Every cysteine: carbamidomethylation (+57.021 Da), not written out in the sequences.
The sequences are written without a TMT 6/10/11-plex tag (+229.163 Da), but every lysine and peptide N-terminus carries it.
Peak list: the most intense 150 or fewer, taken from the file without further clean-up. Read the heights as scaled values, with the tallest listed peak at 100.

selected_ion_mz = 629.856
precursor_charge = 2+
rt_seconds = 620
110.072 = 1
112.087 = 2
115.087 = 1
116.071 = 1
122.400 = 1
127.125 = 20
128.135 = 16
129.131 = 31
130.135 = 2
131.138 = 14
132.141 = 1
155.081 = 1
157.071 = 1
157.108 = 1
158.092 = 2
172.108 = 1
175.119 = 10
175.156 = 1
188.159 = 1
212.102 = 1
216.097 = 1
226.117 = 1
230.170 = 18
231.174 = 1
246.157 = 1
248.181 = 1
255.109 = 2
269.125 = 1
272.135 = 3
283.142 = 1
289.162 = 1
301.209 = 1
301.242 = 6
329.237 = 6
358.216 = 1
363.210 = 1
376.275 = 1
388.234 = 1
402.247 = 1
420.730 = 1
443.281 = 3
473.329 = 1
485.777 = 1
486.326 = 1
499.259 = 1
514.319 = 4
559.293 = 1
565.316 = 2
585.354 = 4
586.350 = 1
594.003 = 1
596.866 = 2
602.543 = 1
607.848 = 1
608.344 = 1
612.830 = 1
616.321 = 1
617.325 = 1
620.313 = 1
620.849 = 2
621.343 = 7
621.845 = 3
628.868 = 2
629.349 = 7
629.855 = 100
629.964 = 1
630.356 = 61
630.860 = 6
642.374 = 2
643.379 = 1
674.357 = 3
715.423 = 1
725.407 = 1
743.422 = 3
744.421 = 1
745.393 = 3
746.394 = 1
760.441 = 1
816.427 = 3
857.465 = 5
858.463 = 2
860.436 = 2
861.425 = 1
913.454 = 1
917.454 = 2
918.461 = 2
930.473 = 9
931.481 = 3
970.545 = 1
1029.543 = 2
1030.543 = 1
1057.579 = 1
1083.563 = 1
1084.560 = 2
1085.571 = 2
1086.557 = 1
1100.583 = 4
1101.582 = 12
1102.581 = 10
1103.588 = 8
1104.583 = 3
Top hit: VNAAGTNLNR
Probability correct: 99%
Mods: only the fixed ones
Elemental formula: C49[13C]4H92N17[15N]O17
Calculated mass: 1257.6992 Da
Matched intensity: 80%
Backbone bonds with an ion: 9 of 9
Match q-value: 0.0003
Order not fixed by the main ion series: none
Annotation: y1 at 175.119, y2 at 289.162, y3 at 402.247, y6 at 674.357, y7 at 745.393, y8 at 816.427, y9 at 930.473, b1 at 329.237, b2 at 443.281, b3 at 514.319, b4 at 585.354, b5 at 642.374, b6 at 743.422, b7 at 857.465, b8 at 970.545, y1-H2O at 157.108, y1-NH3 at 158.092, y2-NH3 at 272.135, y4-NH3 at 499.259, y9-NH3 at 913.454, b6-H2O at 725.407, a1 at 301.242, a3 at 486.326, a6 at 715.423, precursor-H2O++ at 620.849, precursor-NH3++ at 621.343, precursor++ at 629.855, int TN at 216.097, immonium R-NH3 at 112.087, tag ion at 230.170, tag reporter at 127.125, tag reporter at 128.135, tag reporter at 129.131, tag reporter at 130.135, tag reporter at 131.138, tag reporter M+1 at 132.141, tag ion M+1 at 231.174, precursor-NH3++ M+1 at 621.845, precursor++ M+1 at 630.356, precursor++ M+2 at 630.860, b5 M+1 at 643.379, b6 M+1 at 744.421, y7 M+1 at 746.394, b7 M+1 at 858.463, y9 M+1 at 931.481

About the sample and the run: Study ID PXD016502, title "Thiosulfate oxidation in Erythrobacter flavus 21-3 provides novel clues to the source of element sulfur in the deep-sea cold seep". Organism of origin: Qipengyuania flava. Conditions of this sample: strain: 21-3; genome: CP032228; material: cells; genotype: wild type; medium: 2216E marine broth in artificial seawater. Peptides were produced with trypsin as the protease. Which instrument and fragmentation? Q Exactive Plus and HCD.